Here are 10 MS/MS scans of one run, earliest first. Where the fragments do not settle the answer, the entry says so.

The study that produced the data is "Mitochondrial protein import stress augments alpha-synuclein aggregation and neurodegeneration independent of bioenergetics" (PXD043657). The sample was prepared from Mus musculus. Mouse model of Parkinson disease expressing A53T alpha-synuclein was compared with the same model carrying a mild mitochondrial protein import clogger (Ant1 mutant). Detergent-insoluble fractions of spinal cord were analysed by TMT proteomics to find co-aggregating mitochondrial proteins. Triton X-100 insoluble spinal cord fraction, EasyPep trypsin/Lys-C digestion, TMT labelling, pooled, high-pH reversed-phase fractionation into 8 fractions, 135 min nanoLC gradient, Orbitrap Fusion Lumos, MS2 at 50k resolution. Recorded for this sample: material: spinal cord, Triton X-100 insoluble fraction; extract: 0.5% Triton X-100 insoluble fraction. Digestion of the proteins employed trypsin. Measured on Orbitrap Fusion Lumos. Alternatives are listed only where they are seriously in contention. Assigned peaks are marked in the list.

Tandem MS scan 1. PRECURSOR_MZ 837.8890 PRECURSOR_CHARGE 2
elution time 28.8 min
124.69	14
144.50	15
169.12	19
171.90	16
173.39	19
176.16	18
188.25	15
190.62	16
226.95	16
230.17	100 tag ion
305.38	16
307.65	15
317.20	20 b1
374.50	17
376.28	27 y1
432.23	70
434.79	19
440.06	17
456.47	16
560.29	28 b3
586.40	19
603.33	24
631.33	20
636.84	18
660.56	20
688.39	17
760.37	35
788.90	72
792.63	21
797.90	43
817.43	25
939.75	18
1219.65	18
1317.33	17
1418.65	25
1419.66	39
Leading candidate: (+229.16)-SNEGM(+15.99)NC(+57.02)M(+15.99)NK(+229.16)
P(correct): 90%
Could also be: none close
Precursor neutral mass: 1673.763 Da

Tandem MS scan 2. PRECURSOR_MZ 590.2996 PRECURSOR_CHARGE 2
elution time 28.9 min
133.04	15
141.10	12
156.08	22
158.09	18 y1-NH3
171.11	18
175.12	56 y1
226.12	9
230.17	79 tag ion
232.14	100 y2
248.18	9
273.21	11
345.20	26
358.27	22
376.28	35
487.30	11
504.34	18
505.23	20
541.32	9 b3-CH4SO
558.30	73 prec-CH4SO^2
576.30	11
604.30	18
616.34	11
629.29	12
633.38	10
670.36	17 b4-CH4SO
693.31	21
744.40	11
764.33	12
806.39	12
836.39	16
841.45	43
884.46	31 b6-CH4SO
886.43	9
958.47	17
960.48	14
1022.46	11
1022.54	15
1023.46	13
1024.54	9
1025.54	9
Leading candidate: (+229.16)-M(+15.99)VEEVDGR
P(correct): 90%
Could also be: none close
Precursor neutral mass: 1178.585 Da

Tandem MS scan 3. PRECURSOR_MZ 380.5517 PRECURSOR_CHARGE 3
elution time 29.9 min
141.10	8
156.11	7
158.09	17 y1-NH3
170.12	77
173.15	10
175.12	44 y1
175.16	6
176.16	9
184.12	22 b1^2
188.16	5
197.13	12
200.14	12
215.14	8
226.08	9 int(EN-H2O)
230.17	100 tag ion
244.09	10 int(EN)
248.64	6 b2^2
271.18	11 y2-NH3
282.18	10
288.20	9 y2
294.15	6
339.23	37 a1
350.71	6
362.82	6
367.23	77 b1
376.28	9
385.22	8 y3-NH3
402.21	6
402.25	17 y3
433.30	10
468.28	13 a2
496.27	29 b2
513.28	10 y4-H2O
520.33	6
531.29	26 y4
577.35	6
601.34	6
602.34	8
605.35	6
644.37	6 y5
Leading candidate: (+229.16)-HEIENLR
P(correct): 50%
Could also be: (+229.16)-HELENLR (confidence 50%)
The I/L forms fit the peaks equally well.
Precursor neutral mass: 1138.633 Da

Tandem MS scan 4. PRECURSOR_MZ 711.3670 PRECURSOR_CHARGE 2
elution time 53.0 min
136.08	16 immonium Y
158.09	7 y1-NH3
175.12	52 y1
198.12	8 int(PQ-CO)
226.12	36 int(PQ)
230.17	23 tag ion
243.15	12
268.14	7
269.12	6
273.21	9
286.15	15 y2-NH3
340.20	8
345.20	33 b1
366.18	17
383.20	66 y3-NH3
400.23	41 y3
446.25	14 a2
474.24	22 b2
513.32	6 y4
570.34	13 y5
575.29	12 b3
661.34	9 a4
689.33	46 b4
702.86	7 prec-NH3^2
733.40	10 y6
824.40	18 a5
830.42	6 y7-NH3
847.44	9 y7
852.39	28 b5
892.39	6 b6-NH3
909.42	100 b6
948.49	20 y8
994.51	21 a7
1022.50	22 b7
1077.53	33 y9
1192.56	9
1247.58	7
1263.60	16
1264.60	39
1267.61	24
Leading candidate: (+229.16)-DETNYGIPQR
P(correct): 99%
Could also be: none close
Precursor neutral mass: 1420.719 Da

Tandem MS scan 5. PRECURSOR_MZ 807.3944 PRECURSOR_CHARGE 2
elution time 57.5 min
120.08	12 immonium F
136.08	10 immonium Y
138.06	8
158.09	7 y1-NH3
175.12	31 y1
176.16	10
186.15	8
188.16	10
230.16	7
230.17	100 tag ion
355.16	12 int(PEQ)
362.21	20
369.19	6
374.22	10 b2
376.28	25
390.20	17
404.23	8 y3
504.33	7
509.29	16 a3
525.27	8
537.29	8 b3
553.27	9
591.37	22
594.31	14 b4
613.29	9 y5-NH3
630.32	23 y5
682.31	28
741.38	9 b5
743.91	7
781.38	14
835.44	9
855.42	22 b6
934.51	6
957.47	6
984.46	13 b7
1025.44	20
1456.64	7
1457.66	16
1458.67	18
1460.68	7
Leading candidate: (+229.16)-SGYGFNEPEQTR
P(correct): 99%
Could also be: none close
Precursor neutral mass: 1612.774 Da

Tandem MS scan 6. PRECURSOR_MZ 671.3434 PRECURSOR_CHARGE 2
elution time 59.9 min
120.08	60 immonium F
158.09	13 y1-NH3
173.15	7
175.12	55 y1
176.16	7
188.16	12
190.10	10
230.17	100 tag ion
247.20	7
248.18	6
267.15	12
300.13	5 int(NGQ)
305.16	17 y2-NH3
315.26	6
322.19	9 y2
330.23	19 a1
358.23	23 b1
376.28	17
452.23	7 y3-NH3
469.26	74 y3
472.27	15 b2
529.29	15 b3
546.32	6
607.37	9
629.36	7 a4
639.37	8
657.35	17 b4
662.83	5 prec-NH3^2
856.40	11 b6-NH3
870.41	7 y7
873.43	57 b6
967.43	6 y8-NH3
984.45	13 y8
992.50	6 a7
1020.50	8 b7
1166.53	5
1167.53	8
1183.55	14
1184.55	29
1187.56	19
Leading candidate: (+229.16)-QNGQTDFFR
P(correct): 99%
Could also be: none close
Precursor neutral mass: 1340.672 Da

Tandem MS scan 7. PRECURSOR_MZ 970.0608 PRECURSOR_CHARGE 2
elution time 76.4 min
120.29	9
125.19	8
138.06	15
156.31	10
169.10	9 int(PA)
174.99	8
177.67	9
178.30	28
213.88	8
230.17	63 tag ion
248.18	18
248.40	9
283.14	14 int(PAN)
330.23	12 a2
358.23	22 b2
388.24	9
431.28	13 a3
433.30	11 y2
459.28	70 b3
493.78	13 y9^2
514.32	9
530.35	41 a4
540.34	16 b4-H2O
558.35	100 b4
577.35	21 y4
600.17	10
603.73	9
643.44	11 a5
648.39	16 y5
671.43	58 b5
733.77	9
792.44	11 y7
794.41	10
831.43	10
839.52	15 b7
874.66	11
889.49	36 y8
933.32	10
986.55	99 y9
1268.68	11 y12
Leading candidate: (+229.16)-GATVLPANPPGSAGSGK(+229.16)
P(correct): 99%
Could also be: none close
Precursor neutral mass: 1938.107 Da

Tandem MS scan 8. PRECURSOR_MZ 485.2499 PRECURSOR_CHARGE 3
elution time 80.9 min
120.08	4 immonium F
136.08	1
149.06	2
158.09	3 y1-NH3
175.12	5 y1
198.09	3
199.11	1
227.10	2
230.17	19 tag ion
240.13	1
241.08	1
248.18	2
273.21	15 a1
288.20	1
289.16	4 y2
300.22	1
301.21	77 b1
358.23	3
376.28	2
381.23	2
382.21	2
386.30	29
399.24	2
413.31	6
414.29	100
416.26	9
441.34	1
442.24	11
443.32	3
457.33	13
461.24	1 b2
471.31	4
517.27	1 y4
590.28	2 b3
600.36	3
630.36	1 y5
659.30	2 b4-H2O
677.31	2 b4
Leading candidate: (+229.16)-AC(+57.02)ESFLLDNR
P(correct): 99%
Could also be: none close
Precursor neutral mass: 1452.728 Da

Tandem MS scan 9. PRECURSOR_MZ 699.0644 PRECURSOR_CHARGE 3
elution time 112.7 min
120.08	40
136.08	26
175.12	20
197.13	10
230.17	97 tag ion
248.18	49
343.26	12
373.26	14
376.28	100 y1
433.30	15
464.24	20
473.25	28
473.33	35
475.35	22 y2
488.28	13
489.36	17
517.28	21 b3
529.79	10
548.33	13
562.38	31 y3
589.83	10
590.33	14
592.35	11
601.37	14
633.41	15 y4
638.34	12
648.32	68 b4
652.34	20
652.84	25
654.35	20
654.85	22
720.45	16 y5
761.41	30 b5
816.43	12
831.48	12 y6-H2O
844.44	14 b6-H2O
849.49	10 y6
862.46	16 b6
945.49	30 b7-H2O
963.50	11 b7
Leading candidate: (+229.16)-ASEMITTLAVESASVK(+229.16)
P(correct): 99%
Could also be: none close
Precursor neutral mass: 2094.171 Da

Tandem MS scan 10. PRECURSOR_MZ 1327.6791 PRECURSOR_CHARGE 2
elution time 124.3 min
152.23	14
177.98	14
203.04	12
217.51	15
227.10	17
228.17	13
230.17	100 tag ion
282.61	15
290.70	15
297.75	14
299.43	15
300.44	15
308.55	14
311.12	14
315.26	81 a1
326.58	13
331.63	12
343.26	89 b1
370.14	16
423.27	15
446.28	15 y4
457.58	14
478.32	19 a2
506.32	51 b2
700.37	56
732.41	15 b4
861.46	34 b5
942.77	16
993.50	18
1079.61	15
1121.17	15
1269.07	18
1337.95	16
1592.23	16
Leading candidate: (+229.16)-IYPEEM(+15.99)IQTGISAIDGMNSIAR
P(correct): 50%
Could also be: (+229.16)-IYPEEMIQTGISAIDGM(+15.99)NSIAR (confidence 10%); none of these (confidence 40%)
The site of the modification is ambiguous.
Precursor neutral mass: 2653.344 Da